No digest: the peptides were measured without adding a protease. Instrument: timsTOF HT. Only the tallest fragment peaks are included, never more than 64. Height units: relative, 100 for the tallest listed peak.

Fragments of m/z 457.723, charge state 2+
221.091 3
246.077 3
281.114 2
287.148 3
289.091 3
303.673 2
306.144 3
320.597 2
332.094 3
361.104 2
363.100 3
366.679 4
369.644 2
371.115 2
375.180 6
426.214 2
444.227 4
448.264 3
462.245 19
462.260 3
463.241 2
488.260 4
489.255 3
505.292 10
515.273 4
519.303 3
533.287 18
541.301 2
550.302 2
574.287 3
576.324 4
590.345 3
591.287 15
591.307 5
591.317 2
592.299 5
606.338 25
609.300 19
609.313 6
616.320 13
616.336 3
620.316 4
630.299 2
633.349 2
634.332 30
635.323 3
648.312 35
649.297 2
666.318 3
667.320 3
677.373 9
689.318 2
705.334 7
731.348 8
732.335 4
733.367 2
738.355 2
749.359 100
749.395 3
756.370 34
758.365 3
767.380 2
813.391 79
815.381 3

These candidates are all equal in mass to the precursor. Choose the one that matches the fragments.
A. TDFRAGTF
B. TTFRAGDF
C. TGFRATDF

TGFRATDF, labeled C. b and y ions matched in the spectrum: 5 for A, 5 for B and 10 for C.

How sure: 99%
Ion assignments: 281.11 y2, 609.30 y5, 756.37 y6, 813.39 y7, 306.14 b3, 462.25 b4, 533.29 b5, 634.33 b6, 749.36 b7, 375.18 b7^2, 591.29 y5-18, 738.36 y6-18, 515.27 b5-18, 616.32 b6-18, 731.35 b7-18, 732.34 b7-17, 505.29 a5, 606.34 a6